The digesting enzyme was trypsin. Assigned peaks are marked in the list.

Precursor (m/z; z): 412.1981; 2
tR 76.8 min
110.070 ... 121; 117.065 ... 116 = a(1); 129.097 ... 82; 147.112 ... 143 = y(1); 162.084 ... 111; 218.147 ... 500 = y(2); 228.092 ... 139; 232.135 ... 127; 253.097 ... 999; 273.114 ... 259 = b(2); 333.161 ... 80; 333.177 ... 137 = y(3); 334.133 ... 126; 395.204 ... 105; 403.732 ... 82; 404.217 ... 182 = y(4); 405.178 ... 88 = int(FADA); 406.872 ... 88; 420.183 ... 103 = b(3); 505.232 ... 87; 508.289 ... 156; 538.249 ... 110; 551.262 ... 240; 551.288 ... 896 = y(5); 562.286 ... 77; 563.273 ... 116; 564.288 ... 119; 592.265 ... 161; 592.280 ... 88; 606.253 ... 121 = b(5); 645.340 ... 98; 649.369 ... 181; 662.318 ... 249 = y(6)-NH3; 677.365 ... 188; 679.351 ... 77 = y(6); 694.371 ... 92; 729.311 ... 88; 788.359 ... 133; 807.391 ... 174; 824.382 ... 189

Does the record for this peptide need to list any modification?
Yes, the peptide is modified: carbamidomethylation on the N-terminus.

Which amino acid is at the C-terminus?
Lysine, written K.

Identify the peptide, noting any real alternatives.
[+57.0215]-SQFADAK
ID confidence: 0.85

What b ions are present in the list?
b2, b3 and b5.

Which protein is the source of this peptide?
Large ribosomal subunit protein uL10 (rplJ, P56036, Helicobacter pylori), residues 19 to 25.

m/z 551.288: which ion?
The annotation at m/z 551.288 is y(5), which stands for the last 5 residues (FADAK), charge 1+.